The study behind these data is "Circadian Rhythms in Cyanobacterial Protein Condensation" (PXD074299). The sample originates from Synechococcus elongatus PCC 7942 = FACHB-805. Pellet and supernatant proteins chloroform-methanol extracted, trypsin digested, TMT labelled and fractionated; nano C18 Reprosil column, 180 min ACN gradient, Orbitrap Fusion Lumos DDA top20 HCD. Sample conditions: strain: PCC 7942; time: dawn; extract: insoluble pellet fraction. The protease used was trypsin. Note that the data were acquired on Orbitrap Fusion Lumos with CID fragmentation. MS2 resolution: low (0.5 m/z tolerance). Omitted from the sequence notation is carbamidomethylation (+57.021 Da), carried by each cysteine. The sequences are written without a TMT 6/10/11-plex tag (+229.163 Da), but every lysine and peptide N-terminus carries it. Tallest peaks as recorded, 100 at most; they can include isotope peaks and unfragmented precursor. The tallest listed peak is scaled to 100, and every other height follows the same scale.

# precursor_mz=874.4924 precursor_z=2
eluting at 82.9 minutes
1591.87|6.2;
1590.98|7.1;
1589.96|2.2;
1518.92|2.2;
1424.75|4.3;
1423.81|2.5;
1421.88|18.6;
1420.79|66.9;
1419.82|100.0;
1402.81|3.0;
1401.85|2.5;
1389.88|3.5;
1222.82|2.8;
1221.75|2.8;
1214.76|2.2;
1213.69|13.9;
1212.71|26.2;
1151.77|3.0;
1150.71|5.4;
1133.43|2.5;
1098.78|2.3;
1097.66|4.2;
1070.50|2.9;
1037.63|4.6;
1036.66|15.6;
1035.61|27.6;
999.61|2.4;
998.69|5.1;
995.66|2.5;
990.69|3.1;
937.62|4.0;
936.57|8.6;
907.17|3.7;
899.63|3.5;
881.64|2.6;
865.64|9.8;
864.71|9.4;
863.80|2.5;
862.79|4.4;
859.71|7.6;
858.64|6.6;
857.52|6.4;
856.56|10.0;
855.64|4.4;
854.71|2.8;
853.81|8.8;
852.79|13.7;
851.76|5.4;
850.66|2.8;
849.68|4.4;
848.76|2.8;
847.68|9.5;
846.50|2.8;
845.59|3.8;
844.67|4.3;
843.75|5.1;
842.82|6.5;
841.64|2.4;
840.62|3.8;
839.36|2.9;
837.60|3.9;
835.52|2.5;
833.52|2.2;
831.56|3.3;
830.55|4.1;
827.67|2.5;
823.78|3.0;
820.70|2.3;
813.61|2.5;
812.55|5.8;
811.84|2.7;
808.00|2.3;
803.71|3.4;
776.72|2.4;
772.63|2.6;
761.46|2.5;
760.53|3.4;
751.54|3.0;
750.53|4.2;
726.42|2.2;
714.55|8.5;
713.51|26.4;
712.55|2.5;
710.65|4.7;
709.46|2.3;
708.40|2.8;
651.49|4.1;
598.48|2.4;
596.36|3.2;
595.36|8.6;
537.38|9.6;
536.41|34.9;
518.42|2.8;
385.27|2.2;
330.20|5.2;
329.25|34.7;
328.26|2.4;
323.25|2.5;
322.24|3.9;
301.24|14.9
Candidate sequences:
1. VPTADVSVVDLTFR [secure]
Chemical formula: C76[13C]4H131N18[15N]O24 | Monoisotopic mass: 1746.9719 Da | Precursor error: -0.9 ppm | Matched intensity: 61% | Cleavages seen: 10 of 13 | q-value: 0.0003
What each peak is: 322.24 (y2); 536.41 (y4); 651.49 (y5); 750.53 (y6); 936.57 (y8); 1035.61 (y9); 1150.71 (y10); 1221.75 (y11); 1419.82 (y13); 329.25 (b1); 598.48 (b4); 713.51 (b5); 812.55 (b6); 899.63 (b7); 998.69 (b8); 1097.66 (b9); 1212.71 (b10); 1401.85 (y13-H2O); 1402.81 (y13-NH3); 881.64 (b7-H2O); 301.24 (a1); 865.64 (precursor-H2O^2); 537.38 (y4 13C); 714.55 (b5 13C); 813.61 (b6 13C); 937.62 (y8 13C); 999.61 (b8 13C); 1036.66 (y9 13C); 1098.78 (b9 13C); 1151.77 (y10 13C); 1213.69 (b10 13C); 1420.79 (y13 13C)